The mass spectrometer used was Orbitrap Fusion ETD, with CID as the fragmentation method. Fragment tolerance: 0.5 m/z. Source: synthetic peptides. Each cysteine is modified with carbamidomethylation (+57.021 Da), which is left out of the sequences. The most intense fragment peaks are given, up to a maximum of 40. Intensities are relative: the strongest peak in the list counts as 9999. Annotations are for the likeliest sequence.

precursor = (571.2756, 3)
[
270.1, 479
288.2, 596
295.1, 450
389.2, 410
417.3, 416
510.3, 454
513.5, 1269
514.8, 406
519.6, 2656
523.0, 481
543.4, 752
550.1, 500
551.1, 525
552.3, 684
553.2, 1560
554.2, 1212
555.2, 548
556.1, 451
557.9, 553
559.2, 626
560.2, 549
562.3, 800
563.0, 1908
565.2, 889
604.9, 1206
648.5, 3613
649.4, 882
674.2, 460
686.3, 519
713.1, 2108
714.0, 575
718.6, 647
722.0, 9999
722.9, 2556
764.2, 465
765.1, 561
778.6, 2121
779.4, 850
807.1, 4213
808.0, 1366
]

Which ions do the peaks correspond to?
mz,ion
722.0,y(12)²⁺
807.1,y(14)²⁺
648.5,y(11)²⁺
519.6,y(13)³⁺ or b(10)²⁺
778.6,y(13)²⁺
604.9,y(10)²⁺
565.2,precursor-H2O³⁺
559.2,y(4)
270.1,b(3)
674.2,y(5)
417.3,b(4)

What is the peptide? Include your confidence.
{"VGIFSYDGAQDQFHK": "99%"}

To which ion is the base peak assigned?
Ion: y(12)²⁺. m/z: 722.0. Corresponds to the last 12 residues (FSYDGAQDQFHK), charge 2+.

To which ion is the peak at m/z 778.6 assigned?
The peak at m/z 778.6 is the ion y(13)²⁺, which here means the last 13 residues (IFSYDGAQDQFHK), charge 2+.